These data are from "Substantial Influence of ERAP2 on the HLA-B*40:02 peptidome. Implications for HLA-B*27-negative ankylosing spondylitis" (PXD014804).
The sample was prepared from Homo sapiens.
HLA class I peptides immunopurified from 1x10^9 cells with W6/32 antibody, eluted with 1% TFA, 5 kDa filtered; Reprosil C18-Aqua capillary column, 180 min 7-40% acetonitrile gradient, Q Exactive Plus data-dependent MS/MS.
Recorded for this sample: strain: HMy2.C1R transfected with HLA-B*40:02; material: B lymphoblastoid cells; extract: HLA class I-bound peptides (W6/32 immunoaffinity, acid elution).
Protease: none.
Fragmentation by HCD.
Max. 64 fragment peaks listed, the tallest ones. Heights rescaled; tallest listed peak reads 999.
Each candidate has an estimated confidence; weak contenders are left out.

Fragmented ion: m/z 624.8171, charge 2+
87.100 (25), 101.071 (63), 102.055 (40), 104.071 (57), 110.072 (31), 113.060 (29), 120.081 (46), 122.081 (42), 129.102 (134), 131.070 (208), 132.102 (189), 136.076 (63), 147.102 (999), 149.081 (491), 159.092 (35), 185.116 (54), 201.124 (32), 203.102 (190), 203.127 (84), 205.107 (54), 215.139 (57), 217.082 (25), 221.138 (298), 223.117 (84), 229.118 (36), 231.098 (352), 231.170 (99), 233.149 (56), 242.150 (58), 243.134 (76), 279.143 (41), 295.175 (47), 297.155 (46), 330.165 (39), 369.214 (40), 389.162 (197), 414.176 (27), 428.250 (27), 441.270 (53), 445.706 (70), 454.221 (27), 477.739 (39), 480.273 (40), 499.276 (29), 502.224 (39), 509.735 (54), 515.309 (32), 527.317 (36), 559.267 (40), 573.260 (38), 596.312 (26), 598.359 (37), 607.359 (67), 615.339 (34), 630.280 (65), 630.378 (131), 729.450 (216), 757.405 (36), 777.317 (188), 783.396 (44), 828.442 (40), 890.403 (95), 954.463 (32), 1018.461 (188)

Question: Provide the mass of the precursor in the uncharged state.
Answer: 1247.620 Da, where the mass equals 2 times (m/z − 1.00728).

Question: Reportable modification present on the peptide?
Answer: Yes, report oxidation on M6.

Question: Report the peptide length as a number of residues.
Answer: 10 amino acid residues.

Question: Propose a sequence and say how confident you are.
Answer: RETDQM(ox)LQVL (confidence 0.99)

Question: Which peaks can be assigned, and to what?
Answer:
101.071 imm. Q
102.055 imm. E
132.102 y1
231.170 y2
389.162 b6^2
445.706 b7^2
502.224 b4
509.735 b8^2
559.267 b9^2
630.280 b5
777.317 b6
890.403 b7
954.463 b8-64
1018.461 b8